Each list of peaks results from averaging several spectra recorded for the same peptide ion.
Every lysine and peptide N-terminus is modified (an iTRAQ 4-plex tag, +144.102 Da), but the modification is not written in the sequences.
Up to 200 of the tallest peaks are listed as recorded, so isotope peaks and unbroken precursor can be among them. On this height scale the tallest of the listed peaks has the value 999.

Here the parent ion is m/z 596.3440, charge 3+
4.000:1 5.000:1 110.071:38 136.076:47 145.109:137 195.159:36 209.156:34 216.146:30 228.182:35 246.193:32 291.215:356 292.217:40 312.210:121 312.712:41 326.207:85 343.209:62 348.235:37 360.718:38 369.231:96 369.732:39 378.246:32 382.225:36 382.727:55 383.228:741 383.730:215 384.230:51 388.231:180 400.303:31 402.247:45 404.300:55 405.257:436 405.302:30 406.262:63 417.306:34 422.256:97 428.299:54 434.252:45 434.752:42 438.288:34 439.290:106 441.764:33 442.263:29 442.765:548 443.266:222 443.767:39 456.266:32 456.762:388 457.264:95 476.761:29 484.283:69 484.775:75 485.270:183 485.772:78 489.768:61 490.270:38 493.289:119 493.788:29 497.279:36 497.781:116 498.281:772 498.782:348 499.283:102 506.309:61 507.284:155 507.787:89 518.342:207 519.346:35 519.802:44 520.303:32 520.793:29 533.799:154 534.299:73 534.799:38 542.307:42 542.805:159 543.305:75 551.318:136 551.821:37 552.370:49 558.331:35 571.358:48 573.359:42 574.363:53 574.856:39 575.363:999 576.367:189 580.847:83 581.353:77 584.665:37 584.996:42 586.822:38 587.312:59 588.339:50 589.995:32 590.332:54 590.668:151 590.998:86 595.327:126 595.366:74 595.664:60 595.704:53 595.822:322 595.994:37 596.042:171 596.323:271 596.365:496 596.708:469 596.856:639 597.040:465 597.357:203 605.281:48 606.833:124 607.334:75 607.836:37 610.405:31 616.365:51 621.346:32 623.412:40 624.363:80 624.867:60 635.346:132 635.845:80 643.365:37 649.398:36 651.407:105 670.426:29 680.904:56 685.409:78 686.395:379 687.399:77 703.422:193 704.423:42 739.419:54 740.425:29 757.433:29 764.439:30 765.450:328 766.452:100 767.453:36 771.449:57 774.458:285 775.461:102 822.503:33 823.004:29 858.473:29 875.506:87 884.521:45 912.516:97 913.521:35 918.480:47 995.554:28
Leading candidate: KAYNFTAQGLNK (very high)
Molecular formula: C73[13C]9H131N20[15N]3O21 | Theoretical neutral mass: 1786.0103 Da | Share of listed intensity explained: 52% | Bond coverage: 10 of 11 | Stretches of unproven order: A2-Y3
Fragment ions:
291.215	y1
405.257	y2
518.342	y3
575.363	y4
703.422	y5
774.458	y6
875.506	y7
417.306	b1
209.156	b1++
651.407	b3
326.207	b3++
765.450	b4
383.228	b4++
912.516	b5
456.762	b5++
507.284	b6++
542.805	b7++
606.833	b8++
635.346	b9++
388.231	y2-NH3
558.331	y4-NH3
686.395	y5-NH3
757.433	y6-NH3
858.473	y7-NH3
995.554	b6-H2O
498.281	b6-H2O++
533.799	b7-H2O++
623.412	a3
884.521	a5
590.668	prec-NH3+++
136.076	Imm-Y
145.109	intact tag
292.217	y1 isotope
383.730	b4++ isotope
384.230	b4++ 2nd isotope
406.262	y2 isotope
457.264	b5++ isotope
498.782	b6-H2O++ isotope
499.283	b6-H2O++ 2nd isotope
507.787	b6++ isotope
519.346	y3 isotope
534.299	b7-H2O++ isotope
534.799	b7-H2O++ 2nd isotope
543.305	b7++ isotope
576.367	y4 isotope
590.998	prec-NH3+++ isotope
607.334	b8++ isotope
607.836	b8++ 2nd isotope
635.845	b9++ isotope
687.399	y5-NH3 isotope
704.423	y5 isotope
766.452	b4 isotope
767.453	b4 2nd isotope
775.461	y6 isotope
913.521	b5 isotope

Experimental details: The sample material stems from Plasmodium falciparum. Fragmentation used: HCD.